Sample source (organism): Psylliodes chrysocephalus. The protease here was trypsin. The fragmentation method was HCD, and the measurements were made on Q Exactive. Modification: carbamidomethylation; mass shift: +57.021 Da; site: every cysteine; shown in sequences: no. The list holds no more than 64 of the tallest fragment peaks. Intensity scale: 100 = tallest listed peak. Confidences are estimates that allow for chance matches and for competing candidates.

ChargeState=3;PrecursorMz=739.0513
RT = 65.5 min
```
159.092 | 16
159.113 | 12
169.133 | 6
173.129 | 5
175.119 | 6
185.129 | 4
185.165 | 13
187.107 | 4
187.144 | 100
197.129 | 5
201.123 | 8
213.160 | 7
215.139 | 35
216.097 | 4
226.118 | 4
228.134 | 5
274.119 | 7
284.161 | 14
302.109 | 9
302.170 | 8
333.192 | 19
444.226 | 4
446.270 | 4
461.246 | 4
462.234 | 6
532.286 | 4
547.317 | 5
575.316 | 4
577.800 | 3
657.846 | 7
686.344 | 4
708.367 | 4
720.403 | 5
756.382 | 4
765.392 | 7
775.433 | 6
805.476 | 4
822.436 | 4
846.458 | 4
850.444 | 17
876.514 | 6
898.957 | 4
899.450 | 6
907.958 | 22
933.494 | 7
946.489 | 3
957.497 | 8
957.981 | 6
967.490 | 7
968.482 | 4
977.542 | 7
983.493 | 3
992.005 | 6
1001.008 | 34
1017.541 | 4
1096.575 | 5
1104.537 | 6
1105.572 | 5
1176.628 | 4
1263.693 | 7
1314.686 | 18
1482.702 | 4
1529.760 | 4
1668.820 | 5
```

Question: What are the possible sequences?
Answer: TLSVDGLNTPLHSSFALEWK
Certainty: almost certain, 99%

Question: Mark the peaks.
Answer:
immonium W 159.092
internal SV-CO 159.113
internal LS-CO 173.129
internal AL 185.129
internal SV 187.107
a2+ 187.144
b2-H2O+ 197.129
internal LS 201.123
b2+ 215.139
internal NT 216.097
internal LN 228.134
b3-H2O+ 284.161
b3+ 302.170
y2+ 333.192
y3-H2O+ 444.226
y3+ 462.234
y4+ 575.316
y11++ 657.846
y12++ 708.367
y13-H2O++ 756.382
y13++ 765.392
y15++ 850.444
y16-H2O++ 898.957
y16-NH3++ 899.450
y16++ 907.958
y17++ 957.497
y8+ 967.490
y18-H2O++ 992.005
y18++ 1001.008
y9+ 1104.537
y11+ 1314.686

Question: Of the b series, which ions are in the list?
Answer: b2 and b3.

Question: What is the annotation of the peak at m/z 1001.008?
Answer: You are looking at y18++ at m/z 1001.008, which corresponds to the last 18 residues (SVDGLNTPLHSSFALEWK), charge 2+.

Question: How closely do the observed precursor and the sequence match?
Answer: The theoretical m/z is 739.0513, which gives an error of 0.0 ppm.